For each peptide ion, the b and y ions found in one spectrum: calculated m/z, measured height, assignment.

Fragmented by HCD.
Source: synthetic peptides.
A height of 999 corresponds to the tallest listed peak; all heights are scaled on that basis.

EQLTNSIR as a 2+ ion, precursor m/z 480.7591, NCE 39
175.119:559 y1
258.108:190 b2
288.203:130 y2
371.193:70 b3
375.235:350 y3
489.278:549 y4
590.326:999 y5
703.410:669 y6
831.468:10 y7

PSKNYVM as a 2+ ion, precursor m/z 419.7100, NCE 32
150.058:999 y1
185.092:110 b2
249.127:160 y2
295.650:130 b5++
313.187:150 b3
345.184:30 b6++
427.230:230 b4
590.293:330 b5
654.328:50 y5
689.362:80 b6
741.360:100 y6

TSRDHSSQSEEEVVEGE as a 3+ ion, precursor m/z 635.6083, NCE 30
148.060:190 y1
205.082:270 y2
334.124:60 y3
433.193:30 y4
450.202:10 b8++
493.718:20 b9++
558.239:70 b10++
597.274:20 b5
622.761:170 b11++
684.306:10 b6
687.282:999 b12++
736.816:529 b13++
771.338:10 b7
786.350:140 b14++
850.872:80 b15++
879.382:20 b16++
899.397:20 b8
1115.471:10 b10
1244.514:10 b11
1373.556:20 b12
1472.625:10 b13

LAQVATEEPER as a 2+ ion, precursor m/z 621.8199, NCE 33
175.119:120 y1
185.128:210 b2
313.187:589 b3
380.677:20 y6++
401.214:320 y3
412.255:90 b4
483.293:30 b5
529.759:10 y9++
530.257:250 y4
659.299:200 y5
760.347:519 y6
831.384:999 y7
930.453:490 y8
1058.511:80 y9
1129.548:40 y10

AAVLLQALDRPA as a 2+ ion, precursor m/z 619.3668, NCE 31
143.081:110 b2
187.108:180 y2
242.150:799 b3
343.209:200 y3
355.234:400 b4
385.711:30 y7++
442.253:30 y8++
458.236:210 y4
468.318:90 b5
571.320:350 y5
596.377:30 b6
642.357:649 y6
667.414:40 b7
770.416:999 y7
883.500:909 y8
996.584:450 y9
1051.626:160 b10
1095.652:50 y10

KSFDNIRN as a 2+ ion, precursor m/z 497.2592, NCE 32
133.061:20 y1
216.134:60 b2
289.162:30 y2
402.246:50 y3
431.233:40 b7++
478.230:20 b4
516.289:220 y4
631.316:160 y5
705.357:20 b6
778.384:400 y6
865.416:999 y7

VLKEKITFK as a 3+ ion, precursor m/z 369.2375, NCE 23
147.113:360 y1
213.160:120 b2
254.660:60 y4++
294.181:440 y2
299.700:30 b5++
318.708:20 y5++
356.242:60 b6++
383.229:30 y6++
395.229:190 y3
447.276:749 y7++
470.297:20 b4
503.818:999 y8++
508.313:50 y4
598.392:20 b5
636.408:40 y5
765.451:150 y6
893.545:10 y7

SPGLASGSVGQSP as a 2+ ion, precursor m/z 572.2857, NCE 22
116.071:999 y1
185.092:30 b2
203.103:809 y2
355.198:70 b4
388.183:30 y4
426.235:110 b5
513.267:40 b6
570.288:30 b7
657.320:70 b8
756.389:210 b9
813.410:70 b10
941.469:470 b11
1028.501:619 b12